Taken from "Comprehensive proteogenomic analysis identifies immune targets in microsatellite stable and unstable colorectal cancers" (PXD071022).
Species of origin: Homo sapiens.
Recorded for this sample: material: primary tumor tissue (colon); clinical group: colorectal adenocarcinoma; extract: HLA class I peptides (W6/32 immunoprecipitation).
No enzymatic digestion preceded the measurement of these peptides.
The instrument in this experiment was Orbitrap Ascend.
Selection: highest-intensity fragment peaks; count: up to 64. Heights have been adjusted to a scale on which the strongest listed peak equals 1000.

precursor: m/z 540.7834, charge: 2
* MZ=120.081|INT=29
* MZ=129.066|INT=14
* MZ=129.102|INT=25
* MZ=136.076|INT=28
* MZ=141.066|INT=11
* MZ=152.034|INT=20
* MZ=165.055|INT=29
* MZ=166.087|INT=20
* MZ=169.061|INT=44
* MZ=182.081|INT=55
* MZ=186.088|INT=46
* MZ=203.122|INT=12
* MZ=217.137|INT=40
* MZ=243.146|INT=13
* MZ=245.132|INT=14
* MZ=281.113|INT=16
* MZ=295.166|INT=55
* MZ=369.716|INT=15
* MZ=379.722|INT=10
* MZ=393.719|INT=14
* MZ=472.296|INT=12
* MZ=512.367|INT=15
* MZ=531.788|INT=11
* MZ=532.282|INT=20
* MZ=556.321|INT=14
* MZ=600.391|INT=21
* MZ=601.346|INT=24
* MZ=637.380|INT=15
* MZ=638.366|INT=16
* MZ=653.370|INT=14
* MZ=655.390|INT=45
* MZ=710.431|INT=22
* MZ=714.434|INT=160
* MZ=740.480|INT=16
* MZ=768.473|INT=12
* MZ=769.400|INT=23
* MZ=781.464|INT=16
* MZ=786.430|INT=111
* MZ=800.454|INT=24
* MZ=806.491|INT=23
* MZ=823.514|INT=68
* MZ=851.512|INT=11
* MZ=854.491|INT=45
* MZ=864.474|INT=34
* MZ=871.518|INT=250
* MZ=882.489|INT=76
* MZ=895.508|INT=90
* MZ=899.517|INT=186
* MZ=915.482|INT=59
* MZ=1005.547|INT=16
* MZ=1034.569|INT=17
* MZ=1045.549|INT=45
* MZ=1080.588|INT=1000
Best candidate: KKVVSEEDF (confidence 90%)
Modifications: none
Elemental formula: C48H77N11O17
Calculated mass: 1079.5499 Da
Source protein: Phospholipid-transporting ATPase VB (ATP10B, O94823)
Position in protein: 841-849
Protein's organism: Homo sapiens
Order not shown by the fragments: K1-E7
Ions assigned: y1 at 166.087 | y2 at 281.113 | b7 at 800.454 | b8 at 915.482 | immonium F at 120.081
Probable second peptide in the scan: GQNKKVMIY (2+, m/z 540.80): y1 at 182.081 | b2 at 186.088 | y2 at 295.166 | b5 at 556.321 | y5 at 653.370 | b6 at 655.390 | y6 at 781.464 | b7 at 786.430 | y7 at 895.508 | b8 at 899.517